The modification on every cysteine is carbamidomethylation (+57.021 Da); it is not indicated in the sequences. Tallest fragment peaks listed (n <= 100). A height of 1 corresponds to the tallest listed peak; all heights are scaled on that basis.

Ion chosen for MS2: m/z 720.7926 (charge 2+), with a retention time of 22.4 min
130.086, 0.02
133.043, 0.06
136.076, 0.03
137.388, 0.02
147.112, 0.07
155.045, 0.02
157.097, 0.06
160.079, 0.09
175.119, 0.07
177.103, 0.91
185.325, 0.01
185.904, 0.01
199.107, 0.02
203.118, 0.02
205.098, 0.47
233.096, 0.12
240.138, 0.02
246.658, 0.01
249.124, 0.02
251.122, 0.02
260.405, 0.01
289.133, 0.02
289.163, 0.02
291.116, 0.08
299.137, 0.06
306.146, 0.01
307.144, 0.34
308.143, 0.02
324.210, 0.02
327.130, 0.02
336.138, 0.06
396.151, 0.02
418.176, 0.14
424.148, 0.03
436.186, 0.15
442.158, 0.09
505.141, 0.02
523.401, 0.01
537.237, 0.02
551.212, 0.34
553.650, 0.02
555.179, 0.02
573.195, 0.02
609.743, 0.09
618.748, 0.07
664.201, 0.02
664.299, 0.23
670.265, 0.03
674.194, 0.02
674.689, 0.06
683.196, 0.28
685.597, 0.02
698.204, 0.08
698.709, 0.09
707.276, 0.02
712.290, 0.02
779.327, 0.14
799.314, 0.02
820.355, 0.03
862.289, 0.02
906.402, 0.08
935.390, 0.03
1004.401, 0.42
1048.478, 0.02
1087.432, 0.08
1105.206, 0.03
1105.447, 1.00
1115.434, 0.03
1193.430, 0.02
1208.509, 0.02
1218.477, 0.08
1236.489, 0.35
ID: GFMTN(-17.03)GADIDECK 70%
Explained peaks: y1-NH3 130.086, immonium C(cam) 133.043, y1 147.112, internal-N(-17.03)G 155.045, a2 177.103, b2 205.098, internal-MT 233.096, y2-H2O 289.133, y2 307.144, a3 308.143, internal-TN(-17.03)GA 327.130, b3 336.138, y3-H2O 418.176, y3 436.186, y4 551.212, y11-H2O²⁺ 609.743, y11²⁺ 618.748, y5 664.299, y6 779.327, y9 1004.401, y10-H2O 1087.432, y10 1105.447, y11-H2O 1218.477, y11 1236.489

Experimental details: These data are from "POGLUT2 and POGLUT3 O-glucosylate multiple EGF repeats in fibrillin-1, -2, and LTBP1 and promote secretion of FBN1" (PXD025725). This one is from Homo sapiens. Recorded for this sample: strain: HEK293T; material: recombinant protein purified from conditioned medium; genotype: wild type; protein: FBN1 C-terminal fragment. The peptides come from proteins digested with trypsin. Instrument: Q Exactive; fragmentation: HCD.